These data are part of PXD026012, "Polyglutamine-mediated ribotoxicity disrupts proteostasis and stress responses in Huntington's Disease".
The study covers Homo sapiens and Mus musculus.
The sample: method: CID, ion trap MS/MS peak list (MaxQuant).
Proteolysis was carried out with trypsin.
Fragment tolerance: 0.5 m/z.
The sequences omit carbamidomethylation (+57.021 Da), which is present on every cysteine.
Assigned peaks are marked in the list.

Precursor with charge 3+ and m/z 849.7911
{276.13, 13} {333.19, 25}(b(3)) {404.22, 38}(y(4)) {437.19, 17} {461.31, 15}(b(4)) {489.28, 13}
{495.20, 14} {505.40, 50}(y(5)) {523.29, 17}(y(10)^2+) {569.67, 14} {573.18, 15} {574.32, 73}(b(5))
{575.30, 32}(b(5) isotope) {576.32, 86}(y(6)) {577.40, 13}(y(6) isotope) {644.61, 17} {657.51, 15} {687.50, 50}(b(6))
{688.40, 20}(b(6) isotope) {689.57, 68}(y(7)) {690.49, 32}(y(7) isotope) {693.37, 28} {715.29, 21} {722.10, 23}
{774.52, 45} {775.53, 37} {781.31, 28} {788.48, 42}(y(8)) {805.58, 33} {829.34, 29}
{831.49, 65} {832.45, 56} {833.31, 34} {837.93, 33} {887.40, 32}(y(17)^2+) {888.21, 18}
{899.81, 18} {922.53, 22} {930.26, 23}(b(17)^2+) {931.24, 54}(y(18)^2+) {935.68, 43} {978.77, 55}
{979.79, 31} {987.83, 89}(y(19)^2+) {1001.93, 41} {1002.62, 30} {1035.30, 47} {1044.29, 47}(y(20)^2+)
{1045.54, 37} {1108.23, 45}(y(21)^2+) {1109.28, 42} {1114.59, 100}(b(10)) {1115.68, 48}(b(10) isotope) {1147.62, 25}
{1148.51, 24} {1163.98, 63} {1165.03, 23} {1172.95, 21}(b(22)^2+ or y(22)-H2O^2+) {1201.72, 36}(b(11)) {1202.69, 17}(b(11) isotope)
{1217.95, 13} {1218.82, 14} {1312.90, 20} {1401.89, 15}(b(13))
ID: [+43.0058]-AAFQIISQVISEATEQVLATTVGK
Match confidence: 0.90
Alternative assignments: nothing close
PTMs: carbamylation on the N-terminus
Formula: C112H187N29O38
Intensity explained: 49%
From protein: A-kinase anchor protein 1, mitochondrial (AKAP1, Q92667)
Species: Homo sapiens
Residues whose order the peaks leave open: A1-F3, Q8-I10, E12-A13, E15-Q16, T21-K24